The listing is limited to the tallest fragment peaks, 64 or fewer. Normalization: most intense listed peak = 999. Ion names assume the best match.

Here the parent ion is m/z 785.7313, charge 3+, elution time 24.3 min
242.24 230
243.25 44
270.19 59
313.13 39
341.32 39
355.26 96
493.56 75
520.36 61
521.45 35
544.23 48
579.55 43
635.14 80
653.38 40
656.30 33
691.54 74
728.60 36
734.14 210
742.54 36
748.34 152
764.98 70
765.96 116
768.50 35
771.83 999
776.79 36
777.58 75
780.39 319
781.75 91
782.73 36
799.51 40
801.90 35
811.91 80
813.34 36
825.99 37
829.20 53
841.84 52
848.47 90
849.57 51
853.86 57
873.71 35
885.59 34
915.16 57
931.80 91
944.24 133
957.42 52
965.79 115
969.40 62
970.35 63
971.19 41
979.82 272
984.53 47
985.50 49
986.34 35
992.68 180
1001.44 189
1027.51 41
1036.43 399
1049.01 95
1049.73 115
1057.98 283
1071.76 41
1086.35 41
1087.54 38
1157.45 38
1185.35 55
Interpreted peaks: y4 (520.36), y6 +VD (734.14), y7 +N (848.47), y8 +H (985.50), y9 +T (1086.35), y10 +A (1157.45), y13++ +LEE (764.98), y15++ +EK[+43.0058] (915.16), y16++ +T (965.79), y17++ +A (1001.44), y18++ +I (1057.98), y19+++ +K (748.34), b2 +LK (242.24), b3 +I (355.26), b6 +ATE (656.30), b14++ (811.91), y7 iso1 (849.57), y8 iso1 (986.34)
Best hit: LKIATEK[+43.0058]LEEATHNVDESER
Confidence: likely
Next best: LK[+43.0058]IATEKLEEATHNVDESER - long shot
Neutral mass: 2354.172 Da

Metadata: The sample comes from Caenorhabditis elegans. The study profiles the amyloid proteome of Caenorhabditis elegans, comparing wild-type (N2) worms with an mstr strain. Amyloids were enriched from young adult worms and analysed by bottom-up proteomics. The sample: strain: N2; genotype: wild type; material: whole worms; time: young adult; extract: amyloid enrichment (water-recovered, NaCl-precipitated insoluble fraction). For digestion, trypsin was used. Fragmentation: HCD; instrument: Orbitrap Fusion Lumos. Fragment m/z values are accurate only to about 0.5.